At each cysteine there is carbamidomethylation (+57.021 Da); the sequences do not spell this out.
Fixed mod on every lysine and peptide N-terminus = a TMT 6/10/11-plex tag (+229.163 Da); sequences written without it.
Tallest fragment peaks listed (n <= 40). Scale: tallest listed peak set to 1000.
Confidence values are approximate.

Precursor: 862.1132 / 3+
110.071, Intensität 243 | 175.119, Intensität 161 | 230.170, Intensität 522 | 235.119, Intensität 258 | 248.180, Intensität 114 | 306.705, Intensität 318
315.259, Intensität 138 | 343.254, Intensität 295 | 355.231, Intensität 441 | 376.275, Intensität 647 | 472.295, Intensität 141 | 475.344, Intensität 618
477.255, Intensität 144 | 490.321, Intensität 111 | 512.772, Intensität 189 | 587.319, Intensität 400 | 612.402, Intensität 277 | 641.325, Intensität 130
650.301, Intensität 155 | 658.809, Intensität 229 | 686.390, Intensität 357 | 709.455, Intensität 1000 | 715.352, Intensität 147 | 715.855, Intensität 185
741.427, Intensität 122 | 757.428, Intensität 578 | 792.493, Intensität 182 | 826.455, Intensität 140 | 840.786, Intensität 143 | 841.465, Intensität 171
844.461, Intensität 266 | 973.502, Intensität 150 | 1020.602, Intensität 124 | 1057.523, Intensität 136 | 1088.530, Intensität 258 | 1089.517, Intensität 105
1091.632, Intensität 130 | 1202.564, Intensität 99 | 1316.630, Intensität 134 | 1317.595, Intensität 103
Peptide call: LEDVASEDNNLADLM(ox)PHVK
Probability correct: 0.99
PTMs: oxidation on M15; Molecular formula: C105[13C]8H184N26[15N]2O38S; Calculated monoisotopic mass: 2583.3256 Da; Explained intensity: 75%; Bonds covered: 13 of 18; Neutral mass: 2583.318 Da; Order not fixed by the main ion series: N10-M15
Assigned peaks: imm H 110.071, tag ion 230.170, int PH 235.119, y3^2+ 306.705, a1 315.259, b1 343.254, y4^2+ 355.231, y1 376.275, b2 472.295, y2 475.344, b3 587.319, y3 612.402, b4 686.390, y4 709.455, b5 757.428, y5-CH4SO 792.493, b6-H2O 826.455, precursor-CH4SO^3+ 840.786, b6 844.461, b7 973.502, y7-CH4SO 1020.602, b8 1088.530, b9 1202.564

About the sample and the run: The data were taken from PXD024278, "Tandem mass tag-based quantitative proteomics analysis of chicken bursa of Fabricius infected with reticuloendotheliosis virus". Sample species: Gallus gallus. Sample conditions: strain: specific-pathogen-free chicken; material: bursa of Fabricius; fraction: 8. Protein cleavage by trypsin. The instrument was Q Exactive Plus, and the fragmentation method was HCD.